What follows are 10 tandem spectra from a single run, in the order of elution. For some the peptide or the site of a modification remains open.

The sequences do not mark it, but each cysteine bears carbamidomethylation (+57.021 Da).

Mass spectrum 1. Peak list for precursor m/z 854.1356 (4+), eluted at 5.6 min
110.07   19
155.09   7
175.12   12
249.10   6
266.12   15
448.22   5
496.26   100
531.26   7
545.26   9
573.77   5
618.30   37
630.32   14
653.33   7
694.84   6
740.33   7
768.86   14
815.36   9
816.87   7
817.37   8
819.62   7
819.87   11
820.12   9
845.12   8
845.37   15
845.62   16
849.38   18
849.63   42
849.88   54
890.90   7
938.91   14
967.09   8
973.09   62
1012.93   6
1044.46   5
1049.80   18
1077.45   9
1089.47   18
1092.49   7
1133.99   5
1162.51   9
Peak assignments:
* 175.12 = y1
* 496.26 = y4
* 618.30 = y10++
* 768.86 = y13++
* 890.90 = y15++
* 1012.93 = y17++
* 1077.45 = y18++
* 1133.99 = y19++
* 1162.51 = y20++
* 1049.80 = y27+++
* 1092.49 = y28+++
* 819.62 = y28++++
* 266.12 = b2
* 630.32 = b5
* 448.22 = b7++
* 545.26 = b9++
* 573.77 = b10++
* 694.84 = b12++
* 816.87 = b14++
* 938.91 = b16++
* 1089.47 = b19++
* 973.09 = b25+++
* 817.37 = y14-H2O++
* 249.10 = b2-NH3
* 849.38 = p-H2O++++
* 849.63 = p-NH3++++
* 110.07 = Imm-H
* 819.87 = y28++++ isotope
* 820.12 = y28++++ 2nd isotope
* 849.88 = p-NH3++++ isotope
Top candidate: HQAHRHQGHGIEEDEDVSDGHHHRDPSHR at M+1
Probability: 90%
Elemental formula: C138H202N56O48
Precursor neutral mass: 3412.513 Da (M+1 peak)
Order taken from the database: A3-R5, H6-Q7, G8-H9, E13-D14, E15-D16, V17-D19, G20-D25, P26-H28

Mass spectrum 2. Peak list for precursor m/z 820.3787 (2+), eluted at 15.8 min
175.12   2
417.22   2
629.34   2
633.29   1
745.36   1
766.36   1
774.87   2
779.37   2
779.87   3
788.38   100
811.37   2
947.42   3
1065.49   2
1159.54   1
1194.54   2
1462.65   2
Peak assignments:
* 175.12 = y1
* 417.22 = y3
* 633.29 = y5
* 1065.49 = y8
* 1194.54 = y9
* 947.42 = y7-NH3
* 1159.54 = b10-CH4SO
* 788.38 = p-CH4SO++
* 811.37 = p-H2O++
Top candidate: AAM[+15.9949]RETW[+31.9898]LSENQR
Probability: 40%
Precursor neutral mass: 1638.743 Da

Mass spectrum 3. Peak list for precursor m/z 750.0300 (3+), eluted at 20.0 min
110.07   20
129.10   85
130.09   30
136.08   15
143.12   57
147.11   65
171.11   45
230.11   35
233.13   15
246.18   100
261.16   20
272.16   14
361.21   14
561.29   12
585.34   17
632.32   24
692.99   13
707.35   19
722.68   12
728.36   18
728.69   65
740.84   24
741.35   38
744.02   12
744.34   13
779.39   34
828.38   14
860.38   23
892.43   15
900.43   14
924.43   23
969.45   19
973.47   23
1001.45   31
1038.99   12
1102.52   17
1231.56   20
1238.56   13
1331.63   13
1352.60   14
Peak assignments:
* 147.11 = y1
* 246.18 = y2
* 361.21 = y3
* 561.29 = y5
* 632.32 = y6
* 779.39 = y7
* 973.47 = y9
* 1102.52 = y10
* 1231.56 = y11
* 860.38 = y16++
* 924.43 = y17++
* 1038.99 = y19++
* 692.99 = y19+++
* 171.11 = b2
* 272.16 = b3
* 1331.63 = b13
* 1001.45 = b19++
* 129.10 = y1-H2O
* 130.09 = y1-NH3
* 828.38 = y16-CH4SO++
* 892.43 = y17-CH4SO++
* 143.12 = a2
* 728.36 = p-CH4SO+++
* 744.02 = p-NH3+++
* 230.11 = internal-TQ
* 110.07 = Imm-H
Top candidate: AVTQKGNAM[+15.9949]VEEGHFAAEDVK at M+1
Probability: 99%
Elemental formula: C95H151N27O34S
Precursor neutral mass: 2247.068 Da (M+1 peak)
Order taken from the database: A1-V2, G6-V10, A17-E18

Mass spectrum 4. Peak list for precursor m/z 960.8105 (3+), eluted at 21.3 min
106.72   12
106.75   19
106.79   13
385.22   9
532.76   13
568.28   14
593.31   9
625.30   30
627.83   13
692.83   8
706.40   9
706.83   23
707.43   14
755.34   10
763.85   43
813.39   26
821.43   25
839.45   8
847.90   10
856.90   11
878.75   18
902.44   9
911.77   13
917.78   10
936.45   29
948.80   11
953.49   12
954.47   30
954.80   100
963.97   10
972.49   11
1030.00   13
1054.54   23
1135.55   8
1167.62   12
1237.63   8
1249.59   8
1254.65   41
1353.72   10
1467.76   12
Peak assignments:
* 839.45 = y7
* 953.49 = y8
* 1054.54 = y9
* 1167.62 = y10
* 1254.65 = y11
* 627.83 = y11++
* 1353.72 = y12
* 1467.76 = y13
* 972.49 = y17++
* 1030.00 = y18++
* 385.22 = b3
* 593.31 = b5
* 706.40 = b6
* 821.43 = b7
* 936.45 = b8
* 532.76 = b9++
* 1135.55 = b10
* 568.28 = b10++
* 1249.59 = b11
* 625.30 = b11++
* 706.83 = b12++
* 763.85 = b13++
* 813.39 = b14++
* 856.90 = b15++
* 963.97 = b17++
* 1237.63 = y11-NH3
* 755.34 = b13-NH3++
* 847.90 = b15-H2O++
* 954.47 = p-H2O+++
* 954.80 = p-NH3+++
Top candidate: IRDAHLDDQANYNVSLTNHRGENVK at M+1
Probability: 99%
Elemental formula: C120H191N41O42
Precursor neutral mass: 2879.410 Da (M+1 peak)
Order taken from the database: I1-D3, A4-H5, H19-K25

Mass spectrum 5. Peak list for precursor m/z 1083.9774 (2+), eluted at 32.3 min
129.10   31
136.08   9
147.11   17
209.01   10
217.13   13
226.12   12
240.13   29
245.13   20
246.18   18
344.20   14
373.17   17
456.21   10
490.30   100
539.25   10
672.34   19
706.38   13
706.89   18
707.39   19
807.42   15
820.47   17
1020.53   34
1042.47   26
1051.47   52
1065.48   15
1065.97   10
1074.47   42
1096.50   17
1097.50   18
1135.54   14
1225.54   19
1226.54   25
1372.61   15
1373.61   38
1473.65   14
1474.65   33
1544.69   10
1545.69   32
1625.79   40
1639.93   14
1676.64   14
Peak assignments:
* 147.11 = y1
* 246.18 = y2
* 490.30 = y4
* 706.38 = y6
* 807.42 = y7
* 1096.50 = y9
* 1225.54 = y10
* 1372.61 = y11
* 1473.65 = y12
* 1544.69 = y13
* 373.17 = b3
* 129.10 = y1-H2O
* 240.13 = b2-H2O
* 456.21 = b4-H2O
* 344.20 = internal-PFV
* 1097.50 = y9 isotope
* 1226.54 = y10 isotope
* 1373.61 = y11 isotope
* 1474.65 = y12 isotope
* 1545.69 = y13 isotope
Top candidate: EKDTM[+15.9949]ATFECETSEPFVK at M+2
Probability: 99%
Elemental formula: C92H141N21O35S2
Precursor neutral mass: 2165.940 Da (M+2 peak)
Order taken from the database: E1-D3, T4-M5, C10-E11, S13-E14, P15-F16

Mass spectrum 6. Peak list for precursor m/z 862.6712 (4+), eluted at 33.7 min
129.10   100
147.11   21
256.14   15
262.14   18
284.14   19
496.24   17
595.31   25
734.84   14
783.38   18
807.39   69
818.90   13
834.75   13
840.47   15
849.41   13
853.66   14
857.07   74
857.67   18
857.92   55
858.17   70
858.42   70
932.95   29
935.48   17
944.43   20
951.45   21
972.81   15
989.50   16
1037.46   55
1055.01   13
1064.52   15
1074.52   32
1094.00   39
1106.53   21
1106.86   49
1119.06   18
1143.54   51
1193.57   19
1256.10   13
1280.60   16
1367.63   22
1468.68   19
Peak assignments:
* 147.11 = y1
* 262.14 = y2
* 496.24 = y4
* 595.31 = y5
* 807.39 = y7
* 935.48 = y8
* 1064.52 = y9
* 1193.57 = y10
* 1280.60 = y11
* 1367.63 = y12
* 1468.68 = y13
* 734.84 = y13++
* 1055.01 = y19++
* 1119.06 = y20++
* 834.75 = y22+++
* 1106.53 = y30+++
* 944.43 = b9
* 783.38 = b14++
* 818.90 = b15++
* 932.95 = b17++
* 989.50 = b18++
* 1256.10 = b23++
* 129.10 = y1-H2O
* 1074.52 = b20-H2O++
* 857.67 = p-H2O++++
* 857.92 = p-NH3++++
* 858.17 = p-NH3++++ isotope
* 858.42 = p-NH3++++ 2nd isotope
* 1106.86 = y30+++ isotope
Top candidate: KTEGDLQGDHQKEVALDITSSEEKPDVSFDK at M+2
Probability: 99%
Elemental formula: C146H233N39O57
Precursor neutral mass: 3446.656 Da (M+2 peak)
Order taken from the database: T2-D9, H10-Q11, E13-V14, L16-D17, P25-D26, S28-F29

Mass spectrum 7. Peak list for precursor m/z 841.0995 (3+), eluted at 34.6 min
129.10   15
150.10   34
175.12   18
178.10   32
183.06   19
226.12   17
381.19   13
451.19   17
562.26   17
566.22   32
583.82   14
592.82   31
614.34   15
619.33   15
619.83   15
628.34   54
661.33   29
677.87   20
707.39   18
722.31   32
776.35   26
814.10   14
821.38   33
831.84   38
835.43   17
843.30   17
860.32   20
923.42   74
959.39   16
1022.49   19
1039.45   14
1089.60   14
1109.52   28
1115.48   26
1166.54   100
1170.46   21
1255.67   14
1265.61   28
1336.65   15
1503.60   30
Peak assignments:
* 175.12 = y1
* 562.26 = y5
* 661.33 = y6
* 776.35 = y7
* 923.42 = y8
* 1022.49 = y9
* 1109.52 = y10
* 1166.54 = y11
* 1265.61 = y12
* 1336.65 = y13
* 592.82 = b12++
* 1255.67 = b13
* 628.34 = b13++
* 677.87 = b14++
* 583.82 = b12-H2O++
* 619.33 = b13-H2O++
* 619.83 = b13-H2O++ isotope
Top candidate: LQKRGTGGVDTAAVGSVFDVSNADR at M+1
Probability: 90%
Elemental formula: C105H174N34O38
Precursor neutral mass: 2520.277 Da (M+1 peak)
Order taken from the database: L1-A12, S21-D24

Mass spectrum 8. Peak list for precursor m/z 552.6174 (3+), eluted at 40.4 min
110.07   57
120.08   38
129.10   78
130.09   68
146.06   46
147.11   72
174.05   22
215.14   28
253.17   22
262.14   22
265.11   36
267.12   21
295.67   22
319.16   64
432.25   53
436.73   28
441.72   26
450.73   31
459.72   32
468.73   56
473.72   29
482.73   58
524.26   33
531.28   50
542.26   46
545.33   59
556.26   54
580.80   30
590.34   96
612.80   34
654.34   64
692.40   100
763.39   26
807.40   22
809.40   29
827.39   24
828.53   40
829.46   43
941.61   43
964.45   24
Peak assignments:
* 147.11 = y1
* 262.14 = y2
* 319.16 = y3
* 432.25 = y4
* 545.33 = y5
* 692.40 = y6
* 829.46 = y7
* 827.39 = b6
* 964.45 = b7
* 482.73 = b7++
* 556.26 = b8++
* 612.80 = b9++
* 129.10 = y1-H2O
* 130.09 = y1-NH3
* 253.17 = b2-NH3
* 763.39 = b6-CH4SO
* 473.72 = b7-H2O++
* 531.28 = p-CH4SO+++
* 110.07 = Imm-H
* 120.08 = Imm-F
Top candidate: LRYGM[+15.9949]W[+3.9949]HFLLGDK
Probability: 85%
Elemental formula: C77H114N20O19S
Precursor neutral mass: 1654.830 Da
Order taken from the database: L1-W6

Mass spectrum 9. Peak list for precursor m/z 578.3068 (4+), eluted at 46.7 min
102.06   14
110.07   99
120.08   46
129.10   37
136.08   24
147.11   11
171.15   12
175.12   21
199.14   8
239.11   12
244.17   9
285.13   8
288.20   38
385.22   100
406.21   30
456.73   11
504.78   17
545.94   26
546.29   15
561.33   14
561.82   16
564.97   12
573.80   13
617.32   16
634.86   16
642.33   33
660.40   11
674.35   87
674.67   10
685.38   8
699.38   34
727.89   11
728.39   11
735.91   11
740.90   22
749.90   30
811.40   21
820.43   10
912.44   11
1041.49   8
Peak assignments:
* 175.12 = y1
* 288.20 = y2
* 546.29 = y4
* 617.32 = y5
* 674.35 = y6
* 811.40 = y7
* 406.21 = y7++
* 912.44 = y8
* 456.73 = y8++
* 1041.49 = y9
* 642.33 = y17+++
* 385.22 = b3
* 504.78 = b9++
* 561.33 = b10++
* 634.86 = b11++
* 699.38 = b12++
* 749.90 = b13++
* 564.97 = b15+++
* 674.67 = b18+++
* 740.90 = b13-H2O++
* 573.80 = p-NH3++++
* 239.11 = internal-TH
* 102.06 = Imm-E
* 110.07 = Imm-H
* 120.08 = Imm-F
* 561.82 = b10++ isotope
Top candidate: RLDLRDPAALFETHGAEEIR at M+1
Probability: 99%
Elemental formula: C100H161N31O32
Precursor neutral mass: 2309.198 Da (M+1 peak)
Order taken from the database: R1-D3, L4-A9

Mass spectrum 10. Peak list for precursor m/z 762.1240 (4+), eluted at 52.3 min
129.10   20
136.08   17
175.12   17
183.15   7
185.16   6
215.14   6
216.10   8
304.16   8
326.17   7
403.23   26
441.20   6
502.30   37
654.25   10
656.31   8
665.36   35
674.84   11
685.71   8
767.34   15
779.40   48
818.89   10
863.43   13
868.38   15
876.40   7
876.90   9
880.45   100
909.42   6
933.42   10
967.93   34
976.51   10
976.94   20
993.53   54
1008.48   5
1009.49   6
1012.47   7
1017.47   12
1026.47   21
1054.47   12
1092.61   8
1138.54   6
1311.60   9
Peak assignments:
* 175.12 = y1
* 304.16 = y2
* 403.23 = y3
* 502.30 = y4
* 665.36 = y5
* 779.40 = y6
* 880.45 = y7
* 993.53 = y8
* 1092.61 = y9
* 654.25 = b5
* 767.34 = b6
* 868.38 = b7
* 1054.47 = b8
* 1311.60 = b10
* 656.31 = b10++
* 818.89 = b13++
* 876.40 = b14++
* 933.42 = b16++
* 976.94 = b17++
* 1026.47 = b18++
* 863.43 = y7-NH3
* 976.51 = y8-NH3
* 967.93 = b17-H2O++
* 1017.47 = b18-H2O++
* 215.14 = internal-LT
* 216.10 = internal-TN
* 326.17 = internal-PLD
* 441.20 = internal-PLDD
* 136.08 = Imm-Y
* 876.90 = b14++ isotope
Top candidate: KDSCYLTWKEPLDDGGSVITNYVVER at M+1
Probability: 99%
Elemental formula: C134H206N34O45S
Precursor neutral mass: 3044.467 Da (M+1 peak)
Order taken from the database: K1-Y5, K9-E10, P11-D13

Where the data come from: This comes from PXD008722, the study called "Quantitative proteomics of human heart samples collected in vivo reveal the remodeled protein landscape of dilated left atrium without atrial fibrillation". The biological material was derived from Homo sapiens. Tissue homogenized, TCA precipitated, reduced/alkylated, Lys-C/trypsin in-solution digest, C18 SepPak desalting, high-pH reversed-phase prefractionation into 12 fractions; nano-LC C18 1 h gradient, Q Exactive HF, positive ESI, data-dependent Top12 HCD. Sample conditions: material: right atrium biopsy; clinical group: mitral valve regurgitation; fraction: 7. Proteolytic enzyme: trypsin. How were the ions fragmented? By HCD.